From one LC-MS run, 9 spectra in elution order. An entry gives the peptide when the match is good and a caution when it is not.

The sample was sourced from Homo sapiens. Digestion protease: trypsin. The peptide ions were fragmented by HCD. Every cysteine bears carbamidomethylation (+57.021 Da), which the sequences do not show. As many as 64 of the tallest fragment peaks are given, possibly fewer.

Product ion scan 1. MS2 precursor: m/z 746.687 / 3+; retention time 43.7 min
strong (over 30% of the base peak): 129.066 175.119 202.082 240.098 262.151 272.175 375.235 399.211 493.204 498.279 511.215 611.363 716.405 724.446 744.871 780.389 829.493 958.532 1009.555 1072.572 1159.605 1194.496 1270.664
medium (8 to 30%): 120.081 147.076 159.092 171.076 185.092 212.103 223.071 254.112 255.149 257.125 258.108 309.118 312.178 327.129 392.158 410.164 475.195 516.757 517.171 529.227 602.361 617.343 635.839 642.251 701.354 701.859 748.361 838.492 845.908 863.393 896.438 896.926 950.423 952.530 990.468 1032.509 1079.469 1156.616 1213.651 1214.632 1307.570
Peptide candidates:
1. EQSTTMASMGGFGNNIIVSHR as its M+1 isotope (0.90)
Mods: none
Formula: C92H149N29O32S2
Monoisotopic mass: 2236.0365 Da
Protein match: Activating molecule in BECN1-regulated autophagy protein 1 (AMBRA1, Q9C0C7)
Residues whose order the peaks leave open: E1-Q2, S3-T4
Interpreted peaks: y3 399.211; y5 611.363; b2-H2O 240.098; y4 498.279; y9 1009.555; y1 175.119; y12 1270.664; y14++ 744.871; y6 724.446; y15++ 780.389; y12++ 635.839; y11 1213.651; y7 838.492; y16++ 845.908; b3-H2O 327.129; F immonium 120.081; y2 312.178; y17++ 896.438; y19++ 990.468; y10 1156.616; y13++ 13C 701.859; y13++ 701.354; y8 952.530; b2 258.108; b5-H2O 529.227

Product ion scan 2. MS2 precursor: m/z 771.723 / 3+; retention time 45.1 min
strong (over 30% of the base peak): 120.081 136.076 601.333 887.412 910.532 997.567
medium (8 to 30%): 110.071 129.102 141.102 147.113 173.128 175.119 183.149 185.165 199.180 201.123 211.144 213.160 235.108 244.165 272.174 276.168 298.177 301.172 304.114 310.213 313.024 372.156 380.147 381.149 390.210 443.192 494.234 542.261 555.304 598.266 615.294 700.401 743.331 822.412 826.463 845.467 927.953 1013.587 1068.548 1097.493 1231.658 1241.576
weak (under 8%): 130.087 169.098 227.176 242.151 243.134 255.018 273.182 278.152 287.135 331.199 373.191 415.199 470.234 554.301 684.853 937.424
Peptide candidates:
1. QLMNQSQNEELSPLVPVETR as its M+1 isotope (0.75)
2. QLMNQSQN(deam)EELSPLVPVETR (0.10)
Protein match: Centrosomal protein of 97 kDa (CEP97, Q8IW35)
Interpreted peaks for the leading candidate: y5 601.333; y8 910.532; y9 997.567; y2 276.168; y6 700.401; int PLV 310.213; y5++ 301.172; int LSP 298.177; y1 175.119; b5-NH3 598.266; b5 615.294; b2 242.151; b3 373.191

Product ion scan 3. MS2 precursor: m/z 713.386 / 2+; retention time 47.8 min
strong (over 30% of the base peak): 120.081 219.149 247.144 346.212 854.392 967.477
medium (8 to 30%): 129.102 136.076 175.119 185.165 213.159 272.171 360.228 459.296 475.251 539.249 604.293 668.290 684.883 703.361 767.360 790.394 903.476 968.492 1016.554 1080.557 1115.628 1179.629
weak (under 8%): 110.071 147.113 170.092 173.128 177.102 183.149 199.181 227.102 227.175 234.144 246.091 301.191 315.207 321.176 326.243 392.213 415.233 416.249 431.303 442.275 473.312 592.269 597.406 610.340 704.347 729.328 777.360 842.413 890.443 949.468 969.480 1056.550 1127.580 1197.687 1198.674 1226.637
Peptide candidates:
1. VFVILSVEM(ox)ASSK (0.99)
Mods: oxidation on M9
Formula: C64H108N14O20S
Monoisotopic mass: 1424.7585 Da
Protein match: E3 ubiquitin-protein ligase UBR5 (UBR5, O95071)
Residues whose order the peaks leave open: V1-F2
Interpreted peaks: b2 247.144; y8 854.392; a2 219.149; b3 346.212; y9 967.477; F immonium 120.081; y9-CH4SO 903.476; y8-CH4SO 790.394; y10 1080.557; b9-H2O 1016.554; int VI-CO 185.165; y7 767.360; y11 1179.629; y6 668.290; int FVI 360.228; y11-CH4SO 1115.628; b4 459.296; int VI 213.159; y5 539.249; y6-CH4SO 604.293; y1-H2O 129.102; y7-CH4SO 703.361; y5-CH4SO 475.251; y9-H2O 949.468; y4 392.213; y3 321.176; a4 431.303; y1 147.113; int IL 227.175; y2 234.144; int VIL 326.243; int FVIL 473.312; int IL-CO 199.181

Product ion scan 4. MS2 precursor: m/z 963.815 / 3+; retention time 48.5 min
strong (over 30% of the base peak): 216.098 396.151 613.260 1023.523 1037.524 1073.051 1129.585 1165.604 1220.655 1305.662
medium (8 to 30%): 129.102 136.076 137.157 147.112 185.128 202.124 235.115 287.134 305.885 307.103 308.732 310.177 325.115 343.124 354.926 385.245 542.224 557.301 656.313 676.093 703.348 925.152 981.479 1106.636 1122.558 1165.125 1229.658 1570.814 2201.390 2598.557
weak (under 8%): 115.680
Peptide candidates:
1. EGSSAQALALYVQHGAPANPQNFNIYK as its M+1 isotope (0.90)
Mods: none
Formula: C129H194N36O40
Monoisotopic mass: 2887.4253 Da
Protein match: Intraflagellar transport protein 172 homolog (IFT172, Q9UG01)
Residues whose order the peaks leave open: E1-Q6, L10-A16, P17-N19, P20-I25
Interpreted peaks: y20++ 1129.585; y11 1305.662; b7-H2O 613.260; y8 1023.523; y19++ 1073.051; y18++ 1037.524; Y immonium 136.076; y2 310.177; y21++ 1165.125; b4-H2O 343.124; y1-H2O 129.102; b6-H2O 542.224; int AL 185.128; int SAQ 287.134; y1 147.112

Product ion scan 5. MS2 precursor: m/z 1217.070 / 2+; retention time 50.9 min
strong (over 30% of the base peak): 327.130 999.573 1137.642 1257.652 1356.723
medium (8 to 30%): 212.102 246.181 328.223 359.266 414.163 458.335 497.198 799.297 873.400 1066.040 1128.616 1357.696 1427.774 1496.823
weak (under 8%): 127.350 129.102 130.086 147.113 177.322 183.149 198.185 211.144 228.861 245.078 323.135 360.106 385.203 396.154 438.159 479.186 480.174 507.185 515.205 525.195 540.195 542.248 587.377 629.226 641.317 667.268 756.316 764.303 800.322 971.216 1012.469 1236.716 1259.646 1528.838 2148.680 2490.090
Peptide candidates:
1. (carb)-MEPNDSTSTAVEEPDSLEVLVK (0.99)
Mods: carbamylation on the N-terminus
Formula: C101H165N25O42S
Monoisotopic mass: 2432.1265 Da
Protein match: Large proline-rich protein BAG6 (BAG6, P46379)
Residues whose order the peaks leave open: M1-T9, P14-L17
Interpreted peaks: y9 999.573; int PND 327.130; y12 1356.723; y11 1257.652; y10 1128.616; int PNDS 414.163; y3 359.266; y13 1427.774; y2 246.181; y4 458.335; int PDSLEV 641.317; y1-NH3 130.086; int PDSLE 542.248; y5 587.377; y1 147.113; y1-H2O 129.102

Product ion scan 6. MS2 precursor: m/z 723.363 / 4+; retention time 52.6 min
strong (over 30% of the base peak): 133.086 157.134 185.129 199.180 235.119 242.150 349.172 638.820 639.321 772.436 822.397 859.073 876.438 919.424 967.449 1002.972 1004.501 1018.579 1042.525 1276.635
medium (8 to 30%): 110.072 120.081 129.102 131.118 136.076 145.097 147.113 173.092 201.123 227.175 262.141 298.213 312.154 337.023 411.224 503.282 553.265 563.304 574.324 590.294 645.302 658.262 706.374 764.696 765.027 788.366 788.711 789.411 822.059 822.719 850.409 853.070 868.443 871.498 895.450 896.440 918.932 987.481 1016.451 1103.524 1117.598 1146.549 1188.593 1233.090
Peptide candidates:
1. ALLQTASSLAPHMYEPHFNFATISDK as its M+1 isotope (0.90)
Mods: none
Formula: C131H197N33O39S
Monoisotopic mass: 2888.4167 Da
Protein match: Tetratricopeptide repeat protein 8 (TTC8, Q8TAM2)
Residues whose order the peaks leave open: A1-L2, T5-A6, S7-L9, H12-E15, N19-A21, T22-I23
Interpreted peaks: a2 157.134; b2 185.129; y16++ 967.449; y11++ 13C 639.321; y11++ 638.820; int PH 235.119; int LQ 242.150; y22+++ 13C 822.397; y9 1042.525; y11 1276.635; y17++ 1002.972; y3 349.172; y20+++ 13C 765.027; b3 298.213; y8 895.450; F immonium 120.081; Y immonium 136.076; y1 147.113; y16+++ 645.302; int PHMYE 658.262; y15++ 918.932; y20++ 1146.549; y1-H2O 129.102; H immonium 110.072; y10++ 590.294; y22+++ 822.059; y20+++ 764.696; y2 262.141; y5 563.304; int TA 173.092; int TA-CO 145.097; int SL 201.123
Another precursor seems to contribute: IIEYSVYLAIQSSQAGGELK, charge 3, m/z 723.72; its peaks: b2 227.175; y5 503.282; y6 574.324; y8 789.411; b7 868.443; y9 876.438; y10 1004.501

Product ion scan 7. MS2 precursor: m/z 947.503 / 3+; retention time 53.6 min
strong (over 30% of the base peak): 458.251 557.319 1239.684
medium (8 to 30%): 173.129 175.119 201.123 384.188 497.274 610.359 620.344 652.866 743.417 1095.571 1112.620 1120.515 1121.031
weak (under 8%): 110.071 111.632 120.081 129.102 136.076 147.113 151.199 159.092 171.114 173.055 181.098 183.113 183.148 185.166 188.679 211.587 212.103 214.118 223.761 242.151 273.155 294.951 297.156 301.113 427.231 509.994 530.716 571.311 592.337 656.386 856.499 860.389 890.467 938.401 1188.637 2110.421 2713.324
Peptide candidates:
1. TVVNTITGSTNVGDQLPTGQLSVVPWR as its M+1 isotope (0.80)
2. TVVNTITGSTN(deam)VGDQLPTGQLSVVPWR (0.05)
The extra dalton could be deamidation or an isotope peak.
Protein match: AP-3 complex subunit mu-2 (AP3M2, P53677)
Interpreted peaks for the leading candidate: y11 1239.684; y3 458.251; y4 557.319; y6 743.417; int PTGQ 384.188; y11++ 620.344; b5-H2O 497.274; b6-H2O 610.359; a2 173.129; y1 175.119; b2 201.123; y7 856.499; W immonium 159.092; int GDQ 301.113; y5 656.386; int QL 242.151; int GD 173.055; int VN 214.118; b2-H2O 183.113

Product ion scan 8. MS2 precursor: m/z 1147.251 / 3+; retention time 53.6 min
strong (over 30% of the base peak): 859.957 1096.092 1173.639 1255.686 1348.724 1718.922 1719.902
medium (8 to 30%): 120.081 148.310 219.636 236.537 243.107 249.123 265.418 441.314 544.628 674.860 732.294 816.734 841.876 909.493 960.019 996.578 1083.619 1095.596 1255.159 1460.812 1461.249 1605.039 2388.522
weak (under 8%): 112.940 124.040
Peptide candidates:
1. FENGAFTYYGVSALTVPSSVHQSPVSSLQPIR as its M+1 isotope (0.85)
2. FEN(deam)GAFTYYGVSALTVPSSVHQSPVSSLQPIR (0.05)
The extra dalton could be deamidation or an isotope peak.
Mods: none
Formula: C156H236N40O48
Monoisotopic mass: 3437.7256 Da
Protein match: Metal transporter CNNM3 (CNNM3, Q8NE01)
Residues whose order the peaks leave open: F1-Y8, G10-V11, S12-L14, P17-V20, H21-Q22, P24-R32
Interpreted peaks for the leading candidate: y16++ 859.957; y16 1718.922; y12 1348.724; y21++ 13C 1096.092; y23++ 1173.639; y21++ 1095.596; y10 1083.619; y24++ 1255.159; y9 996.578; y17++ 909.493; y12++ 674.860; int NGA 243.107; F immonium 120.081; y18++ 960.019; a2 249.123

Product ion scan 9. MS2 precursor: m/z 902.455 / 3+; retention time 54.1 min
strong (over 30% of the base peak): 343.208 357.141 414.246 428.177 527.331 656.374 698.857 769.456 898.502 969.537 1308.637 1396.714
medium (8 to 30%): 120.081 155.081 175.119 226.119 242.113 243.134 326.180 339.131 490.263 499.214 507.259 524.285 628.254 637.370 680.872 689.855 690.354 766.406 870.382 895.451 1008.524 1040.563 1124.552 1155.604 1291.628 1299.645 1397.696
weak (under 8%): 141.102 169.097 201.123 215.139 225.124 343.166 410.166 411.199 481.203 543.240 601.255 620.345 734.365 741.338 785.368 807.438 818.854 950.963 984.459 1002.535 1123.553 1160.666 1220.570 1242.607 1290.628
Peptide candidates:
1. GAGPQLLEELDNAPGSDAAELELAPAR as its M+1 isotope (0.90)
Mods: none
Formula: C115H186N32O43
Monoisotopic mass: 2703.3352 Da
Protein match: Zinc finger HIT domain-containing protein 2 (ZNHIT2, Q9UHR6)
Residues whose order the peaks leave open: G1-Q5, G15-S16, P25-A26
Interpreted peaks: y3 343.208; y4 414.246; y14++ 698.857; y6 656.374; y5 527.331; y9 969.537; y14 1396.714; y8 898.502; int PGSD 357.141; y7 769.456; b13 1308.637; int PGSDA 428.177; y10 1040.563; y1 175.119; b13-NH3 1291.628; b7 637.370; b6 524.285; int PQ 226.119; y11 1155.604; y13 1299.645; b6-NH3 507.259; b8 766.406; y14-NH3++ 690.354; int PGS 242.113; b9 895.451; b11 13C 1124.552; y14-H2O++ 689.855; b10 1008.524; int PGSDAA 499.214; int GP 155.081; int LE 243.134; y3-NH3 326.180; b11 1123.553; b5 411.199; int AP 169.097; int LE-CO 215.139; b7-NH3 620.345; b12-NH3 1220.570; int LE-H2O 225.124; b13-H2O 1290.628; int AP-CO 141.102; y15++ 734.365